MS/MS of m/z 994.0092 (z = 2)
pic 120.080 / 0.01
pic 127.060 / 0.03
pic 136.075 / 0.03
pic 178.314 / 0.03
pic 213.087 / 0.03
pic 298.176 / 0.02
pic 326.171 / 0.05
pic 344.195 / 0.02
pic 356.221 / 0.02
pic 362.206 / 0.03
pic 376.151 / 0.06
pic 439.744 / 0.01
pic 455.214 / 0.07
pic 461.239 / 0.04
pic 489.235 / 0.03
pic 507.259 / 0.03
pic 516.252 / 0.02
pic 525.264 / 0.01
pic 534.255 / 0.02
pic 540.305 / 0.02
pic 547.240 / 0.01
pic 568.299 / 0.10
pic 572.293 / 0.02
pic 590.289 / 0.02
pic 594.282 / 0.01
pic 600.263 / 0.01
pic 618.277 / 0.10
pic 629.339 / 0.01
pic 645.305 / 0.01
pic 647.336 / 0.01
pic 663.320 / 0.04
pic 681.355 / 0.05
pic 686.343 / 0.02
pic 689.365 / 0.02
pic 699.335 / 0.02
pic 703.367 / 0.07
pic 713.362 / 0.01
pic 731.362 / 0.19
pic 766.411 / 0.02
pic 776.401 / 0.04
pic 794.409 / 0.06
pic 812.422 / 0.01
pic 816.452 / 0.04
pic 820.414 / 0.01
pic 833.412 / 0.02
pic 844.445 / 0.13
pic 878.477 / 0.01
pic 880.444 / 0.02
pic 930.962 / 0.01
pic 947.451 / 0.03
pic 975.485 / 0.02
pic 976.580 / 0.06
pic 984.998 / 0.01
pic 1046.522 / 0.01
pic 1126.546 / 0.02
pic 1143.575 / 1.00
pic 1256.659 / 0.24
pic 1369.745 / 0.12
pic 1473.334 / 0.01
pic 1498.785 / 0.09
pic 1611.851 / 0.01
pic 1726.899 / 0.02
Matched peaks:
Imm-Y 136.075
internal PD 213.087
internal PDI 326.171
internal IEI 356.221
b3 376.151
internal PDIE 455.214
a4 461.239
b4 489.235
internal PDIEI 568.299
y11 2+ 572.293
b5-H2O 600.263
b5 618.277
a6 703.367
b6 731.362
a7 816.452
y8 833.412
b7 844.445
y9 947.451
prec-H2O 2+ 984.998
y10 1046.522
y11-NH3 1126.546
y11 1143.575
y12 1256.659
y13 1369.745
y14 1498.785
y16 1726.899
Putative IDs:
1) YPDIEIIPVNSTAQAAER | firm
Mods: none
Molecular formula: C87H139N23O30
Calculated mass: 1986.0058 Da
Error: -1.0 ppm
Intensity explained: 77%
Cleavages seen: 9 of 17
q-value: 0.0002
Taxon: Rhodotorula toruloides
Observed mass: 1986.004 Da
Order taken from the database: Y1-P2, S11-R18

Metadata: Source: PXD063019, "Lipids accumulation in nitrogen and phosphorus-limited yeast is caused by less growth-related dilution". The study covers Yarrowia lipolytica and Rhodotorula toruloides. Sample details: strain: IFO0880; material: cells; method: label-free data-dependent acquisition, Orbitrap Fusion Lumos. Enzyme used for proteolysis: trypsin. How were the ions fragmented? By HCD.